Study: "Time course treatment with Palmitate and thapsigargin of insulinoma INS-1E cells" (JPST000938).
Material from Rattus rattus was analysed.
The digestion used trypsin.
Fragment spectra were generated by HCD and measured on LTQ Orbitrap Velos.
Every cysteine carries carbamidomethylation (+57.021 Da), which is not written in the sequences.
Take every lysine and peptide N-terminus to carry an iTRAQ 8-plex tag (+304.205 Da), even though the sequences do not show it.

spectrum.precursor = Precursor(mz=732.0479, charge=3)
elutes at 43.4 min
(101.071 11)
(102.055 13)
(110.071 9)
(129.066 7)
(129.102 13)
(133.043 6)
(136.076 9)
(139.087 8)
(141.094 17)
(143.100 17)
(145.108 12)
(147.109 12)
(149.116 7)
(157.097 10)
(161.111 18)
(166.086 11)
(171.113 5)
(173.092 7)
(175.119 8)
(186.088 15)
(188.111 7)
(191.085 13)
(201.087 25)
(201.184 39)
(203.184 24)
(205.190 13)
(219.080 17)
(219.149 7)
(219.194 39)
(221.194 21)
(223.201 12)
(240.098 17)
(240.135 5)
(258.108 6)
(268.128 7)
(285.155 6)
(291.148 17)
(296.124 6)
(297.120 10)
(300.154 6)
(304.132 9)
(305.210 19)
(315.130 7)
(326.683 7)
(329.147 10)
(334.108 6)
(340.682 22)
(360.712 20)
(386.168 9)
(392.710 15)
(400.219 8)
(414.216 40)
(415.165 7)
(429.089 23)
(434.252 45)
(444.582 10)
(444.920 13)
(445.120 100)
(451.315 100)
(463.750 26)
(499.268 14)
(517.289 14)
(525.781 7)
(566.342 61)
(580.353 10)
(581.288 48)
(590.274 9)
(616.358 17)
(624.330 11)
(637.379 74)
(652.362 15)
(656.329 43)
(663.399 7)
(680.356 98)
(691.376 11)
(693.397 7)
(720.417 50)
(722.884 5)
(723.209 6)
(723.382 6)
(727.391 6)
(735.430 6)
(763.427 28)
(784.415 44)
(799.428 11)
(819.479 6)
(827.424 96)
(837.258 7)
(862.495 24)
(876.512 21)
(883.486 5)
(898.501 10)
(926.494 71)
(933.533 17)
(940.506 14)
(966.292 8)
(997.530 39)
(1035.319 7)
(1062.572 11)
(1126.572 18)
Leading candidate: EM[+15.9949]VFVAEQGVM[+15.9949]ADK - high
Precursor error: -2.4 ppm | Share of listed intensity explained: 55% | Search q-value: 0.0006 | Measured neutral mass: 2193.122 Da
Fragment assignments: Q immonium = 101.071, E immonium = 102.055, internal QGV = 285.155, internal EQG-H2O = 297.120, internal VAE = 300.154, internal GVM[+15.9949] = 304.132, whole tag = 305.210, internal EQG = 315.130, internal AEQ = 329.147, internal M[+15.9949]AD = 334.108, y4-CH4SO^2 = 360.712, internal AEQG = 386.168, y4^2 = 392.710, b1 = 434.252, y1 = 451.315, b2-CH4SO = 517.289, y7-H2O^2 = 525.781, y2 = 566.342, b2 = 581.288, b3-CH4SO = 616.358, y3 = 637.379, a3 = 652.362, b3 = 680.356, y4-CH4SO = 720.417, b4-CH4SO = 763.427, y4 = 784.415, a4 = 799.428, y5-CH4SO = 819.479, b4 = 827.424, b5-CH4SO = 862.495, y6-CH4SO = 876.512, y5 = 883.486, a5 = 898.501, b5 = 926.494, b6-CH4SO = 933.533, y6 = 940.506, b6 = 997.530, b7-CH4SO = 1062.572, b7 = 1126.572